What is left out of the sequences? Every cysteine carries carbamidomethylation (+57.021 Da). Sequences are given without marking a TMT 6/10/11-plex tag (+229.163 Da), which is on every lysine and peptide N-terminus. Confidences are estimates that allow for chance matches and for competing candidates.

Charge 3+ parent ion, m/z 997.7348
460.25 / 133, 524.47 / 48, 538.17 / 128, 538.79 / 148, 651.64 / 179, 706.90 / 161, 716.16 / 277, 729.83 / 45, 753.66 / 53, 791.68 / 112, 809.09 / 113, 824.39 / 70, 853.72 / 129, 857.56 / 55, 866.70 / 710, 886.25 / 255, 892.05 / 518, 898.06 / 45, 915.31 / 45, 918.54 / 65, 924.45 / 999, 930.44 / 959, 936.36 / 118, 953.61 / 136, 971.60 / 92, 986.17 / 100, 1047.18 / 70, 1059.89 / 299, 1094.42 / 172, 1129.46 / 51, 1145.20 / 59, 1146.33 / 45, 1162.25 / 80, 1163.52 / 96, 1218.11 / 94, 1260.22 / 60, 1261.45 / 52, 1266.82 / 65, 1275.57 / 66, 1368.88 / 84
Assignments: 716.16 (y6) | 1145.20 (y10) | 1260.22 (y11) | 1266.82 (y20^2) | 460.25 (b2) | 538.79 (b5^2) | 651.64 (b7^2) | 809.09 (b10^2) | 866.70 (b11^2) | 1059.89 (b14^2) | 936.36 (b21^3) | 524.47 (y10-H3PO4^2) | 857.56 (b11-H2O^2) | 1129.46 (b16-H2O^2) | 918.54 (a4) | 706.90 (b14^3 or b8-H2O^2) | 1094.42 (b15-H2O^2 or b15-NH3^2) | 1146.33 (y10+i)
Top hit: DDEKEPEEGEDDRDSANGEDDS(ph)
Probability correct: 55%
Also possible: DDEKEPEEGEDDRDS(ph)ANGEDDS 35%
Same sequence; the site is what is uncertain.
Taxon: Mus musculus | Observed mass: 2990.183 Da

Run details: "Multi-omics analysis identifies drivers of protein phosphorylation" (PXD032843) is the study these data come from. The sample derives from Mus musculus. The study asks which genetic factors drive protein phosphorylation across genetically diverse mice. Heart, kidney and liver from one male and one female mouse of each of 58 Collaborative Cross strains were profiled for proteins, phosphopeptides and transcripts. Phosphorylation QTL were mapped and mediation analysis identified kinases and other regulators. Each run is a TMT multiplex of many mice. The sample: strain: Collaborative Cross strains (mixed in multiplex); material: liver; treatment: fasted 6 hours; extract: Fe-NTA phosphopeptide enrichment; multiplexed samples: male and female mice of 58 Collaborative Cross strains plus pooled reference. Digestion: trypsin. The fragmentation method was CID. Fragment m/z values are accurate only to about 0.5.